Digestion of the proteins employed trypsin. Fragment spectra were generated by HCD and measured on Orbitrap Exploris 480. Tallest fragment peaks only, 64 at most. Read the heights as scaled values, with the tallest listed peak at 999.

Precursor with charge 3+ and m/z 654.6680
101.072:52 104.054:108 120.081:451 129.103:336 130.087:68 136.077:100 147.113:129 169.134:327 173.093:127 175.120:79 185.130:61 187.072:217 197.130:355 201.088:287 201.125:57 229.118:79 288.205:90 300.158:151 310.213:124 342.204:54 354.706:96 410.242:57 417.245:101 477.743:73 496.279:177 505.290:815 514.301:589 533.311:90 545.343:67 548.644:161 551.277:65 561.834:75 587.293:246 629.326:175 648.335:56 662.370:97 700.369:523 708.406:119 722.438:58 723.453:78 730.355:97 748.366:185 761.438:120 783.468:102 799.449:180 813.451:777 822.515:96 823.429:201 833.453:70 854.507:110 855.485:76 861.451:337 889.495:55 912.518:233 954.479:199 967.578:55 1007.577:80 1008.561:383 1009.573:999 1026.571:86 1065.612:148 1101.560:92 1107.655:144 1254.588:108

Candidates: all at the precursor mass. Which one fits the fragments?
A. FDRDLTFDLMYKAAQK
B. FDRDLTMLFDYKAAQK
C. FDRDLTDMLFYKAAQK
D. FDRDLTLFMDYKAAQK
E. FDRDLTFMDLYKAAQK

D - FDRDLTLFMDYKAAQK. Compare the matched b and y ions: 7 for A, 8 for B, 8 for C, 13 for D and 7 for E.

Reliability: almost certain, 99%
Assignments: y1+ 147.113 | y4+ 417.245 | y5+ 545.343 | y6+ 708.406 | y6++ 354.706 | y7+ 823.429 | y8+ 954.479 | y8++ 477.743 | y9+ 1101.560 | y9++ 551.277 | b6+ 748.366 | b7+ 861.451 | b10+ 1254.588 | y1-H2O+ 129.103 | y1-NH3+ 130.087 | b6-H2O+ 730.355 | a7+ 833.453 | imm. Q 101.072 | imm. M 104.054 | imm. F 120.081 | imm. Y 136.077